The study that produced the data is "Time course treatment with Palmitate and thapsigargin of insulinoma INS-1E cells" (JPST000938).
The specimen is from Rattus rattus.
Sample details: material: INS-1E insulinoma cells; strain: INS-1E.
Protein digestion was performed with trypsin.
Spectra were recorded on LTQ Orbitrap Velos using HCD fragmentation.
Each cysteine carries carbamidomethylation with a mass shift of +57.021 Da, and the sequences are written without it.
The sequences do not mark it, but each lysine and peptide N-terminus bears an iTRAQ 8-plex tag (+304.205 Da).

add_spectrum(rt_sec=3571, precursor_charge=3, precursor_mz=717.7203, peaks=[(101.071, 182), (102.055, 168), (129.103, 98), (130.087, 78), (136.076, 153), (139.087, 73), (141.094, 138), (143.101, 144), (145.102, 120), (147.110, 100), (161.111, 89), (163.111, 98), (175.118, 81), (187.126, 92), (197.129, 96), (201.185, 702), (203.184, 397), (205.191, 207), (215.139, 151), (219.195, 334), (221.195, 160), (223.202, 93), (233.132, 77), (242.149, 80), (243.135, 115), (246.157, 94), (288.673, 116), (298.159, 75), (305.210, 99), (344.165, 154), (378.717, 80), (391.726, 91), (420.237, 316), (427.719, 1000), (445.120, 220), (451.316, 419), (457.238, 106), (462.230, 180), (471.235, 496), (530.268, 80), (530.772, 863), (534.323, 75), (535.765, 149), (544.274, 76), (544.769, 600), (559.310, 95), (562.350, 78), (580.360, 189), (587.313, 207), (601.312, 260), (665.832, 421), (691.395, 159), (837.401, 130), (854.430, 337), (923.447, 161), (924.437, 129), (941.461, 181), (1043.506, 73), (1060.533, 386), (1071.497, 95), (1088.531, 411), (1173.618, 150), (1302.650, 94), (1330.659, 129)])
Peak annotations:
451.32  y1 +K
580.36  y2 +E
420.24  b1 +D
288.67  b2^2 +R
854.43  b4 +YD
427.72  b4^2
941.46  b5 +S
471.24  b5^2
1088.53  b6 +F
544.77  b6^2
601.31  b7^2 +I
1330.66  b8 +E
665.83  b8^2
562.35  y2-H2O
691.40  y3-NH3
559.31  b2-NH3
837.40  b4-NH3
923.45  b5-H2O
924.44  b5-NH3
462.23  b5-H2O^2
1071.50  b6-NH3
535.77  b6-H2O^2
1060.53  a6
1302.65  a8
215.14  int IE-CO
242.15  int LQ
243.14  int IE
101.07  imm. Q
102.06  imm. E
136.08  imm. Y
305.21  tag ion
Sequence: DRYDSFIELQEK
Conf.: confident
Could also be: none
Molecular formula: C82[13C]14H151N23[15N]2O30; Theoretical neutral mass: 2150.1469 Da; Precursor error: -3.6 ppm; Precursor neutral mass: 2150.139 Da; Order not shown by the fragments: Y3-D4, L9-Q10